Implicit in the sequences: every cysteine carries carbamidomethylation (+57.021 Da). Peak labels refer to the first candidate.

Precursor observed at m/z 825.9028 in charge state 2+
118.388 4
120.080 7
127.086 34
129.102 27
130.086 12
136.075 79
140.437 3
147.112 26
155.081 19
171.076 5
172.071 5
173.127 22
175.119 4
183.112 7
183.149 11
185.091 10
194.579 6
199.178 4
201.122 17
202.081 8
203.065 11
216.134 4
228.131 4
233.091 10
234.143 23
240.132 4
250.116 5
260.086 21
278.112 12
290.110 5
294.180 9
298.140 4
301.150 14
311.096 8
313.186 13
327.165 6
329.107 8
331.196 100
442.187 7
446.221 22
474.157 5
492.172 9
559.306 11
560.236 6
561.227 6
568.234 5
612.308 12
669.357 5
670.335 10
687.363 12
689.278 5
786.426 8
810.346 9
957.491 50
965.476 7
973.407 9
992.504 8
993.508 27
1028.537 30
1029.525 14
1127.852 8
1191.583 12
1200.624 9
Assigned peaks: 331.196 y3, 136.075 imm(Y), 957.491 y9, 1028.537 y10, 129.102 y1-H2O, 147.112 y1, 234.143 y2, 173.127 a2, 446.221 y4, 260.086 internal-SDG, 201.122 b2, 313.186 y3-H2O, 130.086 y1-NH3, 687.363 y6, 1191.583 y11, 203.065 internal-SD, 559.306 y5, 185.091 internal-PS, 670.335 y6-NH3, 786.426 y7, 183.112 b2-H2O, 442.187 b5-H2O, 669.357 y6-H2O, 172.071 internal-GN, 298.140 b3-H2O, 216.134 y2-H2O, 228.131 internal-VQ
Proposed sequence: LSDGSYAGNVQLDPSK, very strong
Chemical formula: C70H111N19O27 | Calculated mass: 1649.7897 Da | Share of listed intensity explained: 63% | Cleavages seen: 11 of 15 | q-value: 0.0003 | Residues whose order the peaks leave open: L1-S2, D3-S5, G8-N9

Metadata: For digestion, trypsin was used. The mass spectrometer was Q Exactive. Processing: isotope clusters collapsed and converted to charge 1; other peaks left as measured.